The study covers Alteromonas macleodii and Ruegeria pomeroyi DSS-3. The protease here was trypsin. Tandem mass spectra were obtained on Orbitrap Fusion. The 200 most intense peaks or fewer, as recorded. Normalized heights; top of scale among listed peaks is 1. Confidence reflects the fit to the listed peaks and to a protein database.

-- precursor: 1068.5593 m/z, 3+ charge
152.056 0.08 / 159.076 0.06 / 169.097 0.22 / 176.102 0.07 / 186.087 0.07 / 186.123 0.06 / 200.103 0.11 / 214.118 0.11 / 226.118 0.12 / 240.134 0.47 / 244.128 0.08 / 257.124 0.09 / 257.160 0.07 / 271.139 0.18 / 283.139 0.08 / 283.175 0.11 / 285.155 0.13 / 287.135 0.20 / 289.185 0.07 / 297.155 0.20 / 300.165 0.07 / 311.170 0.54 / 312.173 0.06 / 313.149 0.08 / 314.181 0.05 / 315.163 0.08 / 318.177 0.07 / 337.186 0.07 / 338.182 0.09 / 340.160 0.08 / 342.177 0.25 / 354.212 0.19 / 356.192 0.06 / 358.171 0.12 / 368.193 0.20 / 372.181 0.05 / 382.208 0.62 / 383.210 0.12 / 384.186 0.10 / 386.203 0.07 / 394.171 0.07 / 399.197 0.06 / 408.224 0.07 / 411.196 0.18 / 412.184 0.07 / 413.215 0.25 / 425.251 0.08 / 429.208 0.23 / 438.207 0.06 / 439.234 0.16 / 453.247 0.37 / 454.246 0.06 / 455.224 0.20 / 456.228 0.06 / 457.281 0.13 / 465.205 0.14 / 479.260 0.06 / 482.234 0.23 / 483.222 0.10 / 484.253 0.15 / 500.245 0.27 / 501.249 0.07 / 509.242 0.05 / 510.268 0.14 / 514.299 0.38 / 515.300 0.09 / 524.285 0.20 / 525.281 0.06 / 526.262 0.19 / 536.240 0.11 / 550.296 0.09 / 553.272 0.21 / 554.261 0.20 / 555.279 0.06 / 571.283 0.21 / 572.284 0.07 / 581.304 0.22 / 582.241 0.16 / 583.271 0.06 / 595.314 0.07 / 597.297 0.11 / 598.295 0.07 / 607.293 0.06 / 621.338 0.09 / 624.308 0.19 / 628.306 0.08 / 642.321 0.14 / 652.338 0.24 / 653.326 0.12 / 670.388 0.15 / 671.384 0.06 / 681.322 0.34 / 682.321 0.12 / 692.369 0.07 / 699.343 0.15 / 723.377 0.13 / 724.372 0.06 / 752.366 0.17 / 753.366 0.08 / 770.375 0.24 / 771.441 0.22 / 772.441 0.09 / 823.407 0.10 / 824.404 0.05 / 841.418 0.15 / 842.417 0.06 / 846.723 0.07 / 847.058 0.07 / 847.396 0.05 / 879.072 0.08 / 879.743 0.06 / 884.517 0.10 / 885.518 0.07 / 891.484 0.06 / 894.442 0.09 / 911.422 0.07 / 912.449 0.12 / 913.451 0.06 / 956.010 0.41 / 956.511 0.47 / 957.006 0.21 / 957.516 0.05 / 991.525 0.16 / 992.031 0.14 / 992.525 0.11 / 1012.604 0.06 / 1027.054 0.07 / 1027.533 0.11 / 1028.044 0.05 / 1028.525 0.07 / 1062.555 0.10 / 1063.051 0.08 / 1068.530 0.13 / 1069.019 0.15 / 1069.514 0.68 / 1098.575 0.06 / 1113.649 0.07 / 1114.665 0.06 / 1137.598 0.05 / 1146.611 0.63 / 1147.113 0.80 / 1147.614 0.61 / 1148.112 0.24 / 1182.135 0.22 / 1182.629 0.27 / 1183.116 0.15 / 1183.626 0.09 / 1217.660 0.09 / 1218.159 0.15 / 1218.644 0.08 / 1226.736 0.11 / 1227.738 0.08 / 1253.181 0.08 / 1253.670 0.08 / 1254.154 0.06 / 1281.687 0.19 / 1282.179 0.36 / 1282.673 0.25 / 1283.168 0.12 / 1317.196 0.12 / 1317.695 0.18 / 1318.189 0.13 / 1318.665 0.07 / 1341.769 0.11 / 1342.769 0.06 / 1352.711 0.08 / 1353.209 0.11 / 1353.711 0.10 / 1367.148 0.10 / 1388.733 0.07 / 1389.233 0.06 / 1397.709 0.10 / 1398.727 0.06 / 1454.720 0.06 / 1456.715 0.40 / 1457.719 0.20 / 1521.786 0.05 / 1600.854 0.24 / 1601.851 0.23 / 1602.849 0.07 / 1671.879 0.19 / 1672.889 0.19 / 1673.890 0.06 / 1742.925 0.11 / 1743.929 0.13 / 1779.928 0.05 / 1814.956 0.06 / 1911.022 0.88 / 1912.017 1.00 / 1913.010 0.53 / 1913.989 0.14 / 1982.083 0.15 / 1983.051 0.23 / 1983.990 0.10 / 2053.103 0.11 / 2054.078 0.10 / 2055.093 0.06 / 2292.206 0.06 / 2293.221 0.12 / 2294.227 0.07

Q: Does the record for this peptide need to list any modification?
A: No, there is none to report.

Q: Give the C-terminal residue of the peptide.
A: K (lysine).

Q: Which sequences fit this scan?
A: AATGQAAAGAAAPAAAAPAAAGSDDLTKITGVGPAAAK
P(correct): 99%

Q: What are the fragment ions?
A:
- y3, 289.185
- y5, 457.281
- y6, 514.299
- y8, 670.388
- y9, 771.441
- y10, 884.517
- y11, 1012.604
- y12, 1113.649
- y13, 1226.736
- y14, 1341.769
- y17, 1600.854
- y18, 1671.879
- y19, 1742.925
- y21, 1911.022
- y21 2+, 956.010
- y22, 1982.083
- y22 2+, 991.525
- y23, 2053.103
- y23 2+, 1027.054
- y24 2+, 1062.555
- y26, 2292.206
- y26 2+, 1146.611
- y27 2+, 1182.135
- y28 2+, 1217.660
- y29 2+, 1253.181
- y30 2+, 1281.687
- y31 2+, 1317.196
- y32 2+, 1352.711
- b3, 244.128
- b5, 429.208
- b6, 500.245
- b7, 571.283
- b8, 642.321
- b9, 699.343
- b10, 770.375
- b11, 841.418
- b12, 912.449
- y26-H2O 2+, 1137.598
- b3-H2O, 226.118
- b4-H2O, 283.139
- b5-H2O, 411.196
- b5-NH3, 412.184
- b6-H2O, 482.234
- b6-NH3, 483.222
- b7-H2O, 553.272
- b7-NH3, 554.261
- b8-H2O, 624.308
- b9-H2O, 681.322
- b10-H2O, 752.366
- b11-H2O, 823.407
- b12-H2O, 894.442
- internal TG, 159.076
- internal AP, 169.097
- internal GQ, 186.087
- internal QA, 200.103
- internal AAA, 214.118
- internal AAP, 240.134
- internal GQA, 257.124
- internal QAA, 271.139
- internal AAAA, 285.155
- internal TGQ, 287.135
- internal GPAA, 297.155
- internal AAAP, 311.170
- internal TGVG, 315.163
- internal QAAA, 342.177
- internal ATGQ, 358.171
- internal PAAAG, 368.193
- internal PAAAA, 382.208
- internal PAAAGS, 455.224
- internal PAAAAP, 479.260
- internal AAAP isotope, 312.173
- internal PAAAA isotope, 383.210
- internal PAAAGS isotope, 456.228
- b6 isotope, 501.249
- y6 isotope, 515.300
- b7 isotope, 572.284
- b9-H2O isotope, 682.321
- b10-H2O isotope, 753.366
- y9 isotope, 772.441
- b11-H2O isotope, 824.404
- b11 isotope, 842.417
- y10 isotope, 885.518
- b12 isotope, 913.451
- y21 2+ isotope, 956.511
- y21 2+ 2nd isotope, 957.006
- y21 2+ 3rd isotope, 957.516
- y22 2+ isotope, 992.031
- y22 2+ 2nd isotope, 992.525
- y24 2+ isotope, 1063.051
- y26 2+ isotope, 1147.113
- y26 2+ 2nd isotope, 1147.614
- y26 2+ 3rd isotope, 1148.112
- y27 2+ isotope, 1182.629
- y28 2+ isotope, 1218.159
- y13 isotope, 1227.738
- y30 2+ isotope, 1282.179
- y30 2+ 2nd isotope, 1282.673
- y30 2+ 3rd isotope, 1283.168
- y31 2+ isotope, 1317.695
- y31 2+ 2nd isotope, 1318.189
- y14 isotope, 1342.769
- y32 2+ isotope, 1353.209
- y32 2+ 2nd isotope, 1353.711
- y17 isotope, 1601.851
- y17 2nd isotope, 1602.849
- y18 isotope, 1672.889
- y18 2nd isotope, 1673.890
- y19 isotope, 1743.929
- y21 isotope, 1912.017
- y21 2nd isotope, 1913.010
- y26 isotope, 2293.221
- y26 2nd isotope, 2294.227

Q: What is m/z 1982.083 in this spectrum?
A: Ion: y22. m/z: 1982.083. Corresponds to the last 22 residues (APAAAGSDDLTKITGVGPAAAK), charge 1+.

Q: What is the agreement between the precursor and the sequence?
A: Against the calculated m/z of 1068.5600, the error is -0.7 ppm.

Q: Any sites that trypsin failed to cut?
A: 1; cleavage was missed after K28.

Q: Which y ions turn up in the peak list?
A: y3, y5, y6, y8, y9, y10, y11, y12, y13, y14, y17, y18, y19, y21, y22, y23, y24, y26, y27, y28, y29, y30, y31 and y32.